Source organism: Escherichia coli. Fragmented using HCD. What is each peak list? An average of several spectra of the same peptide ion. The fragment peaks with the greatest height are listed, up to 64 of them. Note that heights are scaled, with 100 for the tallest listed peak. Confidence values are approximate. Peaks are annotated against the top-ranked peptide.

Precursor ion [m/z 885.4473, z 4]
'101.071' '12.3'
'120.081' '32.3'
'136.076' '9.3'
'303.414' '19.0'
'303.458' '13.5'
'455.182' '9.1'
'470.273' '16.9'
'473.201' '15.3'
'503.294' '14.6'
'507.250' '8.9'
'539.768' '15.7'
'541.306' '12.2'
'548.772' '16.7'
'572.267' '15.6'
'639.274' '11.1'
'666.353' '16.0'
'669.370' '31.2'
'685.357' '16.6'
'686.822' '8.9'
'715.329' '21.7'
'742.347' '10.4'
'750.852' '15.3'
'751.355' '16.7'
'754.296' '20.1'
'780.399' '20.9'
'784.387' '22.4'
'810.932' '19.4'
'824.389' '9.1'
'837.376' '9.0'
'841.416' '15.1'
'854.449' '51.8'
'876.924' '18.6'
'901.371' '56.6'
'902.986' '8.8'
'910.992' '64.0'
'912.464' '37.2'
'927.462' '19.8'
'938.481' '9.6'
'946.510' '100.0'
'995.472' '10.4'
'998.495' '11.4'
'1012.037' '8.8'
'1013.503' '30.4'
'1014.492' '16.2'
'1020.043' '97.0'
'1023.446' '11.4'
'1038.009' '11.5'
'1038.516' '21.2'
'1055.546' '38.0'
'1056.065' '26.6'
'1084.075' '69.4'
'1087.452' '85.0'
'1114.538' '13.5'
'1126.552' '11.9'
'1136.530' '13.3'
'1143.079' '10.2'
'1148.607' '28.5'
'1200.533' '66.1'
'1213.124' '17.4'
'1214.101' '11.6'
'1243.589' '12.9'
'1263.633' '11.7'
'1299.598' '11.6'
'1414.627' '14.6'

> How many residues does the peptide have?
Peptide length = 33 residues.

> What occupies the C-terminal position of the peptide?
The residue is arginine (R).

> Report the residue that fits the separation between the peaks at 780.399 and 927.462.
The difference is 147.063, which corresponds to phenylalanine (F), residue mass 147.068.

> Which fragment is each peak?
y4 503.294; y5 666.353; y6 780.399; y7 927.462; y8 998.495; y10 1126.552; y14^2+ 810.932; y15^2+ 854.449; y16^2+ 910.992; y17^2+ 946.510; y18^2+ 1020.043; y20^2+ 1084.075; y21^2+ 1148.607; y22^2+ 1213.124; y23^2+ 1263.633; b4 470.273; b5 541.306; b6 669.370; b7 784.387; b8 841.416; b9 912.464; b10 1013.503; b10^2+ 507.250; b11 1114.538; b12 1243.589; b13^2+ 686.822; b14^2+ 715.329; b15^2+ 750.852; b16^2+ 824.389; b20^2+ 1038.009; b22^2+ 1143.079; y9-NH3 1038.516; b2-NH3^2+ 120.081; b10-H2O 995.472; b11-H2O^2+ 548.772; b15-NH3^2+ 742.347; imm(Q) 101.071; imm(Y) 136.076; b15^2+ M+1 751.355; b10 M+1 1014.492

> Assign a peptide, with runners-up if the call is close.
#1 RVVDAQN[Deamidated]GATTEEGAFALSRPLQAGAFNYTLNR: near certain

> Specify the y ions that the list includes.
y4, y5, y6, y7, y8, y10, y14, y15, y16, y17, y18, y20, y21, y22 and y23.

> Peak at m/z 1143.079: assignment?
That's b22^2+ at m/z 1143.079, in other words the first 22 residues (RVVDAQNGATTEEGAFALSRPL), charge 2+.

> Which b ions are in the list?
b4, b5, b6, b7, b8, b9, b10, b11, b12, b13, b14, b15, b16, b20 and b22.